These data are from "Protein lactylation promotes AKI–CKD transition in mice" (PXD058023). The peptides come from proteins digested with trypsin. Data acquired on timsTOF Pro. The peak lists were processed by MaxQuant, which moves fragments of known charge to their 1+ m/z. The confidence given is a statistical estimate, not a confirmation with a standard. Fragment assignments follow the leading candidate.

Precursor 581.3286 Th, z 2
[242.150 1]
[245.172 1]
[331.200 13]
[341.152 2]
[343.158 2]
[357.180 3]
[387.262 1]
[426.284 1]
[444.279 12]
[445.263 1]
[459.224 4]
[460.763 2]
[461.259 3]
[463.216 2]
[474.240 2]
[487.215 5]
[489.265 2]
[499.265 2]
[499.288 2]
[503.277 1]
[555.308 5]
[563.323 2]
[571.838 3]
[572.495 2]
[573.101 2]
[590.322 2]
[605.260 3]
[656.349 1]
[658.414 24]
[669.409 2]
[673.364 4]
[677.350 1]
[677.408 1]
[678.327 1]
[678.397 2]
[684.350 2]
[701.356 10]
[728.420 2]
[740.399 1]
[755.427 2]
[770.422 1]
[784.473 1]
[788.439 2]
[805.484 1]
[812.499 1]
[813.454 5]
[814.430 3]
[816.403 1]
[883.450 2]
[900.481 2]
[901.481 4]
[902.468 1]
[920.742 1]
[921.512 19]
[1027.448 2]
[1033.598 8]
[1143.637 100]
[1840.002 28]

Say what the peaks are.
242.15 = b2 | 331.20 = y3 | 357.18 = b3 | 444.28 = y4 | 460.76 = y7++ | 487.22 = b4-NH3 | 499.27 = b8-H2O++ | 590.32 = internal-LDFK[+86.0368] | 658.41 = y5 | 701.36 = b5-NH3 | 805.48 = y6 | 813.45 = b6-H2O | 814.43 = b6-NH3 | 900.48 = b7-H2O | 901.48 = b7-NH3 | 1033.60 = y8

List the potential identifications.
QLDFK[+86.0368]LSPK
Match confidence: 90%

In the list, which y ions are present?
y3, y4, y5, y6, y7 and y8.